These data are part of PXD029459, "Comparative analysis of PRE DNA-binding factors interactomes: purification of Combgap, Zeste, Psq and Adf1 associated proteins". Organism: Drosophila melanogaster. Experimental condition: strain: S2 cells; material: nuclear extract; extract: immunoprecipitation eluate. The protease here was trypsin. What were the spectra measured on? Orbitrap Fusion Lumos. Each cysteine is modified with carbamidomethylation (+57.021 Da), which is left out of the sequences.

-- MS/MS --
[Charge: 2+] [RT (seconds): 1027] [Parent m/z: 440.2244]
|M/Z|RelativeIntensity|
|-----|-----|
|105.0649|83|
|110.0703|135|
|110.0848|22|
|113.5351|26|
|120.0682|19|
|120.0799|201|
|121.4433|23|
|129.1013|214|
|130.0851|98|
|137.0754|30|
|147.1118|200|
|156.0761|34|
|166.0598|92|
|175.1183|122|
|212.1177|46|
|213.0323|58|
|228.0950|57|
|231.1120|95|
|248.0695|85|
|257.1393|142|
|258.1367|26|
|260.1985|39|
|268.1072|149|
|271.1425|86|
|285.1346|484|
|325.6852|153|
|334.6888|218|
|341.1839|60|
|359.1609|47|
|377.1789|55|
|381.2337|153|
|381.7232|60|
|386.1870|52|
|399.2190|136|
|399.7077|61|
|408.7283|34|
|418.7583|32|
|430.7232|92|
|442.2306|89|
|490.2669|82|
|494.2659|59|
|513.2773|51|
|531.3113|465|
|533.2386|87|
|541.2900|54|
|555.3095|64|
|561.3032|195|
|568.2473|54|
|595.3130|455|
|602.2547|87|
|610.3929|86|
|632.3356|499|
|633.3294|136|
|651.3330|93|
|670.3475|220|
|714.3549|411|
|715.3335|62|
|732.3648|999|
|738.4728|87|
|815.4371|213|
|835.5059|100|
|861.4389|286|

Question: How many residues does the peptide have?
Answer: It contains 7 residues.

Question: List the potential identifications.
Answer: FHTM(ox)SLK
Estimated confidence: 98%
Alternative assignments: none in contention

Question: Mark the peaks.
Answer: 110.0703 -> imm. H, 120.0799 -> imm. F, 129.1013 -> y1-H2O, 130.0851 -> y1-NH3, 147.1118 -> y1, 257.1393 -> a2, 260.1985 -> y2, 285.1346 -> b2, 386.1870 -> b3, 494.2659 -> y4, 531.3113 -> y5-CH4SO, 595.3130 -> y5, 714.3549 -> y6-H2O, 715.3335 -> b6-H2O, 732.3648 -> y6

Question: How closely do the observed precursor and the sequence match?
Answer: Theoretical m/z = 440.2233, thus error = +2.5 ppm.

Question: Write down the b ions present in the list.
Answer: b2 and b3.

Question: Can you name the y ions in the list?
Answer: y1, y2, y4, y5 and y6.